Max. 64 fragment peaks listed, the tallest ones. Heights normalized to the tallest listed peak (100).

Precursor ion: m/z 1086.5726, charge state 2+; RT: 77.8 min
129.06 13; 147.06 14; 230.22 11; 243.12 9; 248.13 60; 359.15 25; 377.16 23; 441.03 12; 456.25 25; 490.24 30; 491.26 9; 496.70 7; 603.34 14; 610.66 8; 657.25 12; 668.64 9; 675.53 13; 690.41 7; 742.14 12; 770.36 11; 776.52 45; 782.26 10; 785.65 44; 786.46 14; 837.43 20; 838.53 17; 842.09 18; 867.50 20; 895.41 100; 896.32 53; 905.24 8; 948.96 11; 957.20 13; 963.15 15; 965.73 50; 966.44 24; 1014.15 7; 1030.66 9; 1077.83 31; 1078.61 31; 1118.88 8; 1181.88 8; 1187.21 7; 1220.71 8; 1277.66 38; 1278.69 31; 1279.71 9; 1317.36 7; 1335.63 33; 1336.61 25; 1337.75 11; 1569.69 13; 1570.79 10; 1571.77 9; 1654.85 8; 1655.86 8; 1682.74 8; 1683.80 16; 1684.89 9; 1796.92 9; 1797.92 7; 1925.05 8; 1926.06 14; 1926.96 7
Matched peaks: {"y1 +K": 147.06, "y2 +T": 248.13, "y3 +E": 377.16, "y4 +L": 490.24, "y5 +I": 603.34, "y6 +S": 690.41, "y7 +F": 837.43, "y11": 1277.66, "y18++": 965.73, "b2 +IE": 243.12, "b4 +GR": 456.25, "b9": 895.41, "b10++ +P": 496.70, "b12 +PM": 1220.71, "b13 +D": 1335.63, "b15 +FS": 1569.69, "b15++": 785.65, "b16 +I": 1682.74, "b16++": 842.09, "b18 +LE": 1925.05, "b18++": 963.15, "y1-H2O": 129.06, "y3-H2O": 359.15, "b15-H2O++": 776.52, "a9": 867.50, "a16": 1654.85, "b8 or y14++": 782.26, "parent-H2O++": 1077.83, "y4 isotope": 491.26, "b9 isotope": 896.32, "y11 isotope": 1278.69, "b13 isotope": 1336.61, "b15 isotope": 1570.79}
Interpretation: IEGRPGATLPPMDFSILETK - 99%
Modified residues: none
Calculated monoisotopic mass: 2171.1296 Da
Explained intensity: 70%
Bonds covered: 12 of 19
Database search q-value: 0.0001
Protein match: Pyruvate carboxylase (LOC108715122, A0A1L8GCZ4)
Observed mass: 2171.131 Da

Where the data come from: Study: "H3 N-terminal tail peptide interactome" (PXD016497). Source organism: Xenopus laevis. The sample: material: egg extract; extract: biotinylated H3.3 N-terminal tail peptide pull-down, streptavidin beads. Peptides were generated by digestion with trypsin. Spectra were acquired by HCD fragmentation; the instrument was Orbitrap Fusion. Fragments were measured at unit resolution, so match them within 0.5 m/z.